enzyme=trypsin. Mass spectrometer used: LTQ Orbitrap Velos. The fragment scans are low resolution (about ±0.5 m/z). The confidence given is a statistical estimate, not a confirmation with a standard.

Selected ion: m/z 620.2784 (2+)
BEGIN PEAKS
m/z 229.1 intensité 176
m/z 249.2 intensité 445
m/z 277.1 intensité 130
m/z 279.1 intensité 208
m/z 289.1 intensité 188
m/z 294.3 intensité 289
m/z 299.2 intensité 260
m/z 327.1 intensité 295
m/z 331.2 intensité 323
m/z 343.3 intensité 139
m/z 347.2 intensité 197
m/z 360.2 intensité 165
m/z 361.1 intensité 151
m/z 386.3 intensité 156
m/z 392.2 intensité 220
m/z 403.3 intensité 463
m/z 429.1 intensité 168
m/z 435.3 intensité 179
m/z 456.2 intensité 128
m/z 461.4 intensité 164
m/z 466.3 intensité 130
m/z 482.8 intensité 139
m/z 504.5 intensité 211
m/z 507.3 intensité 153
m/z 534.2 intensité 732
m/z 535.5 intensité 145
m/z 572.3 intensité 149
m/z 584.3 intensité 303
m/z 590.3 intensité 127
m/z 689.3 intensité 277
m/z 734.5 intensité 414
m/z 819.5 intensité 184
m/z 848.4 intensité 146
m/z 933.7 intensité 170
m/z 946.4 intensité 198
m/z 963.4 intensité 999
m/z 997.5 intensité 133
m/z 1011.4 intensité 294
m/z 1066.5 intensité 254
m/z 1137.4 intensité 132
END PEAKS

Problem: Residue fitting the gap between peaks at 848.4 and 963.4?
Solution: The residue matching the gap of 115.0 is aspartate (D), residue mass 115.0.

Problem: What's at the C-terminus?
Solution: R, arginine.

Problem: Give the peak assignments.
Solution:
- a2, 249.2
- b2, 277.1
- y2, 289.1
- b3, 392.2
- y3, 403.3
- y4, 534.2
- b6-NH3, 689.3
- y6, 734.5
- y7, 848.4
- y8-NH3, 946.4
- y8, 963.4

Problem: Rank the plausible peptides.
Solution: LYDNEAMNNR
Estimated confidence: almost certain

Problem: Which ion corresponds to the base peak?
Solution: It is y8 at m/z 963.4: the last 8 residues (DNEAMNNR), charge 1+.

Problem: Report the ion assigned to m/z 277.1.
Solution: That's b2 at m/z 277.1, in other words the first 2 residues (LY), charge 1+.

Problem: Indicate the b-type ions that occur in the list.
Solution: b2 and b3.